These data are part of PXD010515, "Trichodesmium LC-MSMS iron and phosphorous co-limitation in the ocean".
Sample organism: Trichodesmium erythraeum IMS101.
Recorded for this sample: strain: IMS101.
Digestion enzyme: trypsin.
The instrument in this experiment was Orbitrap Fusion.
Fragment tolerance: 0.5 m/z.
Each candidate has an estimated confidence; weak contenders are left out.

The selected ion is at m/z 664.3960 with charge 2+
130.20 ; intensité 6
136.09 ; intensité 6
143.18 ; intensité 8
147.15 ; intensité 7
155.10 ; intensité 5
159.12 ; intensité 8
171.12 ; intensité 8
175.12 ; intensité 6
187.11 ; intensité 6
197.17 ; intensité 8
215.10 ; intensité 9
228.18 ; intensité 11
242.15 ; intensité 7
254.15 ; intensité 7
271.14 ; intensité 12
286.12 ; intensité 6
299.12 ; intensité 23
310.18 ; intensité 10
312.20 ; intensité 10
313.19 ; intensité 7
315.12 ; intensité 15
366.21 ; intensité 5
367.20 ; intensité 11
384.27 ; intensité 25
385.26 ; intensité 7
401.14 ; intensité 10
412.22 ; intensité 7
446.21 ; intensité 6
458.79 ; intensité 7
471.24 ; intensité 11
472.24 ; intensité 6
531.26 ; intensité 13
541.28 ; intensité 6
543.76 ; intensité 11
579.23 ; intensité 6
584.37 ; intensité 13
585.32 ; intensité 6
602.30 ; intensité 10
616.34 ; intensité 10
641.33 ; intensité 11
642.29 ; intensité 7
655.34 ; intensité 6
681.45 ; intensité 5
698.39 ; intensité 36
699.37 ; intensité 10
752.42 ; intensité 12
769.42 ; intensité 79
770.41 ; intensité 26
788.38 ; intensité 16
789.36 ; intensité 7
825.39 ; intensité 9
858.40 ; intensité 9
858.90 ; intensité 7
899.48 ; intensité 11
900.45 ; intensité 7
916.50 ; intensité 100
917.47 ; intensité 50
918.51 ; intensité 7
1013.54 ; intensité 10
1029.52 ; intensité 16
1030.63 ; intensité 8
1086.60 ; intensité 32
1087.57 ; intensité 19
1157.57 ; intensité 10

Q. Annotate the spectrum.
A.
147.15  y1 +K
315.12  y3 +PA
471.24  y4 +R
584.37  y5 +L
698.39  y6 +N
769.42  y7 +A
916.50  y8 +F
458.79  y8(2+)
1029.52  y9 +L
1086.60  y10 +G
543.76  y10(2+)
242.15  b3 +AGL
299.12  b4 +G
412.22  b5 +L
1013.54  b10
130.20  y1-NH3
681.45  y6-NH3
752.42  y7-NH3
899.48  y8-NH3
541.28  b6-H2O
271.14  a4
384.27  a5
531.26  a6
602.30  a7
655.34  precursor-H2O(2+)
585.32  y5 iso1
699.37  y6 iso1
770.41  y7 iso1
900.45  y8-NH3 iso1
917.47  y8 iso1
1030.63  y9 iso1
1087.57  y10 iso1

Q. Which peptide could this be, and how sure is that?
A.
#1 AGLGLFANLRPAK (confidence 99%)

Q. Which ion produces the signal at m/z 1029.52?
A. Peak m/z 1029.52 -> y9: the last 9 residues (LFANLRPAK), charge 1+.

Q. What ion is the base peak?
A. The peak at m/z 916.50 is y8: the last 8 residues (FANLRPAK), charge 1+.

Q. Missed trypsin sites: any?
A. None.